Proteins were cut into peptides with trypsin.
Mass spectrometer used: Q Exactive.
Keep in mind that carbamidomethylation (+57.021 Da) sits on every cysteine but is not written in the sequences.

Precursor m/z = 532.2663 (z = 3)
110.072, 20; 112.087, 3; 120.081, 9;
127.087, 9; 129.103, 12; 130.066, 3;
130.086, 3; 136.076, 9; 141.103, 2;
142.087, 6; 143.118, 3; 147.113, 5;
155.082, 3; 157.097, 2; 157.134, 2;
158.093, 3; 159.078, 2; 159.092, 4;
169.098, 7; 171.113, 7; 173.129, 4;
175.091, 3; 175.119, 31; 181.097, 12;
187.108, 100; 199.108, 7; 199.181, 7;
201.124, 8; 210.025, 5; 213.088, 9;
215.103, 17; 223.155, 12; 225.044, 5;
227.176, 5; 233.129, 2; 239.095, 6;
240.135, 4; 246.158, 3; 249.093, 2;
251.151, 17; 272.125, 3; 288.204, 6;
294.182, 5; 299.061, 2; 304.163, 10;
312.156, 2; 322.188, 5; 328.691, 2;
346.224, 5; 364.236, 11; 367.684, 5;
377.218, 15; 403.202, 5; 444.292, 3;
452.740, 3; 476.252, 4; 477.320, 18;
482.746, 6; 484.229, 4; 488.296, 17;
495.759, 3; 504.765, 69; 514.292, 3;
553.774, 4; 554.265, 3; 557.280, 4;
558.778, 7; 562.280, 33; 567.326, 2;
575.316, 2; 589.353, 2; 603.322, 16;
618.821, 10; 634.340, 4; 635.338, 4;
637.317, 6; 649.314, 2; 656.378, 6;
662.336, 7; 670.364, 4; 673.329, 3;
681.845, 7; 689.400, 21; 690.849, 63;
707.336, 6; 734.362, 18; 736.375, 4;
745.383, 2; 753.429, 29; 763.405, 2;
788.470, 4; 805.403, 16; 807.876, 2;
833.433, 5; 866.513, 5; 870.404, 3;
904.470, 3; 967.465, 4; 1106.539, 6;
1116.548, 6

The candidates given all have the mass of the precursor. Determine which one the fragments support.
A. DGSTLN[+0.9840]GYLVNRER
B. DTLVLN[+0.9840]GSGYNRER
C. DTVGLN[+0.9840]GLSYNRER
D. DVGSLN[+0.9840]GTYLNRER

The answer is DVGSLN[+0.9840]GTYLNRER, option D. Ion matches (b and y): 2 for A, 2 for B, 2 for C and 10 for D.

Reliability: 0.99
Assigned peaks: 187.108 is a2 | 504.765 is y8++ | 690.849 is y12++ | 562.280 is y9++ | 175.119 is y1 | 215.103 is b2 | 129.103 is internal-VG-CO | 618.821 is y10++ | 304.163 is y2 | 136.076 is imm Y | 201.124 is internal-SL | 681.845 is y12-H2O++ | 662.336 is y11++ | 637.317 is b12-H2O++ | 833.433 is y6-NH3 | 670.364 is y5-NH3 | 173.129 is internal-SL-CO | 476.252 is y7++ | 557.280 is y4-NH3 | 272.125 is b3 | 158.093 is y1-NH3 | 112.087 is imm R-NH3 | 495.759 is y8-H2O++ | 159.078 is internal-GT | 157.097 is internal-VG